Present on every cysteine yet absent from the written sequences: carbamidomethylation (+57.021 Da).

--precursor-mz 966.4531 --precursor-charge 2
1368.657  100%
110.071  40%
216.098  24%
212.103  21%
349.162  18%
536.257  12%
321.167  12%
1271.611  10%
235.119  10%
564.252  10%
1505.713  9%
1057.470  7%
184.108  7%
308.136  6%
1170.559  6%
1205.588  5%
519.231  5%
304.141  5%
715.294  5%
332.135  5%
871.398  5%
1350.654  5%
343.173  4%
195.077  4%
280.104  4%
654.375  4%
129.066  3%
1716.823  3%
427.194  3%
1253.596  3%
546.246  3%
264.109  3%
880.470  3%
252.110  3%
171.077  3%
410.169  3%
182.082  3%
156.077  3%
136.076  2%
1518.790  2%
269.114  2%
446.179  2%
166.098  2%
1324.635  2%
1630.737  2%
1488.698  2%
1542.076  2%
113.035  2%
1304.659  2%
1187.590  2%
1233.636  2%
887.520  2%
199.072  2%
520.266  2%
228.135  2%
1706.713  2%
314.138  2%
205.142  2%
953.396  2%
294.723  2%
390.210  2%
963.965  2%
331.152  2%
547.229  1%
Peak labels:
mz,ion
182.082,y1 +Y
269.114,y2 +S
715.294,y6
871.398,y7 +R
1057.470,y8 +W
1170.559,y9 +L
1271.611,y10 +T
1368.657,y11 +P
1505.713,y12 +H
1716.823,y14 +PN
216.098,b2 +TN
427.194,b4 +PN
564.252,b5 +H
1253.596,y10-18
1350.654,y11-18
1488.698,y12-17
199.072,b2-17
410.169,b4-17
546.246,b5-18
547.229,b5-17
536.257,a5
184.108,int(NP-28)
212.103,int(NP)
235.119,int(HP)
252.110,int(NH)
349.162,int(PNH)
654.375,int(PTLWR)
110.071,immonium H
136.076,immonium Y
First choice: TNPNHPTLWRPEYGSY (0.99)
PTMs: none
Chemical formula: C88H122N24O26
Calculated mass: 1930.8962 Da
Error: -2.4 ppm
Bond coverage: 10 of 15
Source protein: Glutamate--cysteine ligase catalytic subunit (GCLC, P48506)
Position in protein: 85-100
Observed mass: 1930.892 Da

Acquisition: Species of origin: Homo sapiens. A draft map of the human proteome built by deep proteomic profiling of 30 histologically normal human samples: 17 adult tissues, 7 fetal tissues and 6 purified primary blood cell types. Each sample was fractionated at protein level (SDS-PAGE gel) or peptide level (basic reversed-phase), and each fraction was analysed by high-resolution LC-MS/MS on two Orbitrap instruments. Experimental condition: clinical group: histologically normal; time: adult; material: liver; extract: basic reversed-phase peptide fractionation; method: basic reversed-phase fractionation, LTQ Orbitrap Elite; fraction: 24. Fragment ions were generated by HCD.